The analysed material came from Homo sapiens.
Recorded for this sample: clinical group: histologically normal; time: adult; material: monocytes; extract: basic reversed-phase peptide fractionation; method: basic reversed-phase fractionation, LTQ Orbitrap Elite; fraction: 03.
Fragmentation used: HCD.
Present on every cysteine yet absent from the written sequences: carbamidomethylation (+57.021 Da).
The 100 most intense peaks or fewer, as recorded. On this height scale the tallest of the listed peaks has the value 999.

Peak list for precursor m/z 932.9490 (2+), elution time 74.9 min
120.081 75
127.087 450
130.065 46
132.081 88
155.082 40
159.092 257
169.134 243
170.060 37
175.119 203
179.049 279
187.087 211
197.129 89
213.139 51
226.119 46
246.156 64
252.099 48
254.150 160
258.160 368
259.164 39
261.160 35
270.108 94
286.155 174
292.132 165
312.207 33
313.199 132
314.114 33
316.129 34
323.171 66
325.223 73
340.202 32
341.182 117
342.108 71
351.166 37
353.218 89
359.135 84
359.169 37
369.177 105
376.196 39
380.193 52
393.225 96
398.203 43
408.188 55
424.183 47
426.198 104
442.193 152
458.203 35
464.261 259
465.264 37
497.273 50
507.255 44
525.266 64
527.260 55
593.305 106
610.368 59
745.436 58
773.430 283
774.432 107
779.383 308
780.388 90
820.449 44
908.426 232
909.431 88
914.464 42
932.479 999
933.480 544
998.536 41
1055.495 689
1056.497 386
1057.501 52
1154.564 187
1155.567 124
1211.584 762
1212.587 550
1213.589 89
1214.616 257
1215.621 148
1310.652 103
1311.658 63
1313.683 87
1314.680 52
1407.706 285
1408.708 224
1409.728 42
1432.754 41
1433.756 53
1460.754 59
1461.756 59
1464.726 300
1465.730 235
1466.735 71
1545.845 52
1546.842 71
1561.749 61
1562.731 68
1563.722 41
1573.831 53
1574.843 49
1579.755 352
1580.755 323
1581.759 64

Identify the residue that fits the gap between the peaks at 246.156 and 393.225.
Observed 147.069, residue mass 147.068, matched to phenylalanine (F).

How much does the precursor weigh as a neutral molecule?
M = (m/z − 1.00728) × 2 = 1863.883 Da.

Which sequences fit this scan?
VWN(deam)GPVGVFEWEAFAR
Confidence: high, 90%
Lower-ranked matches: n/a

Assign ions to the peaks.
ion	m/z
immonium F	120.081
internal GP-CO	127.087
internal GP	155.082
immonium W	159.092
internal PV-CO	169.134
y1	175.119
internal PV	197.129
y2	246.156
internal GPV	254.150
a2	258.160
a2 M+1	259.164
internal N(deam)GP	270.108
b2	286.155
internal EW	316.129
internal PVGV	353.218
internal WN(deam)G	359.135
internal N(deam)GPV	369.177
y3-NH3	376.196
y3	393.225
b4	458.203
y4	464.261
y4 M+1	465.264
y5	593.305
y6	779.383
y6 M+1	780.388
y7	908.426
y7 M+1	909.431
y8	1055.495
y8 M+1	1056.497
y8 M+2	1057.501
y9	1154.564
y9 M+1	1155.567
y10	1211.584
y10 M+1	1212.587
y10 M+2	1213.589
y11	1310.652
y11 M+1	1311.658
y12	1407.706
y12 M+1	1408.708
y13	1464.726
y13 M+1	1465.730
y13 M+2	1466.735
y14-H2O	1561.749
y14-NH3	1562.731
y14-NH3 M+1	1563.722
y14	1579.755
y14 M+1	1580.755
y14 M+2	1581.759

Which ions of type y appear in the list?
y1, y2, y3, y4, y5, y6, y7, y8, y9, y10, y11, y12, y13 and y14.

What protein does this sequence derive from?
Phosphoglycerate kinase 1 (PGK1, P00558), residues 335 to 350.

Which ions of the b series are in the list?
b2 and b4.

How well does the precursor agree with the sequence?
The expected m/z is 932.9545, making the error -5.9 ppm.